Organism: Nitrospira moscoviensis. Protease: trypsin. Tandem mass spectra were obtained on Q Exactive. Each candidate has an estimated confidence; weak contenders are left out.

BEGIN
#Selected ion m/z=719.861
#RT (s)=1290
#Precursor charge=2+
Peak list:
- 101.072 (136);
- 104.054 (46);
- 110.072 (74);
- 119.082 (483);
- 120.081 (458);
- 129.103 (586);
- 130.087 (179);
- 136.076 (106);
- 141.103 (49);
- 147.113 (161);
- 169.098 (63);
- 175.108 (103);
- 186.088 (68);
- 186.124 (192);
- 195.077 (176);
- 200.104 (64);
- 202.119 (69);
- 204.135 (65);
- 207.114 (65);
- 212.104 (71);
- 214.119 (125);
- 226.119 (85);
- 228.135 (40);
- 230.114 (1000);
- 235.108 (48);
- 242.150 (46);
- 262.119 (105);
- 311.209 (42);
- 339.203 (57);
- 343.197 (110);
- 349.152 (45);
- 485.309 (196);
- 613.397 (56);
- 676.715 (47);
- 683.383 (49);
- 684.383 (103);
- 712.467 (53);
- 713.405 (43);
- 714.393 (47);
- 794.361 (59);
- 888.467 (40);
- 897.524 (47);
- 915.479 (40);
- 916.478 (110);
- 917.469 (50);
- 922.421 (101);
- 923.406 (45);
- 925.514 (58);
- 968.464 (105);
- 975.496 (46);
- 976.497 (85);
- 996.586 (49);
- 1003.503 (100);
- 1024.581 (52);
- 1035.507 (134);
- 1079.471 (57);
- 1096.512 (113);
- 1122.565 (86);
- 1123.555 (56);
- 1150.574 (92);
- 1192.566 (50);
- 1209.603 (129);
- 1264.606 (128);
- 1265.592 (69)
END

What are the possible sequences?
TQIQGRTMSFNVG
Probability: 99%

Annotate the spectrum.
101.07 imm Q, 104.05 imm M, 120.08 imm F, 175.11 y2+, 202.12 a2+, 212.10 b2-H2O+, 230.11 b2+, 343.20 b3+, 349.15 internal SFN, 684.38 b6+, 888.47 a8+, 916.48 b8+, 968.46 y9+, 1003.50 b9+, 1096.51 y10+, 1150.57 b10+, 1192.57 y11-NH3+, 1209.60 y11+, 1264.61 b11+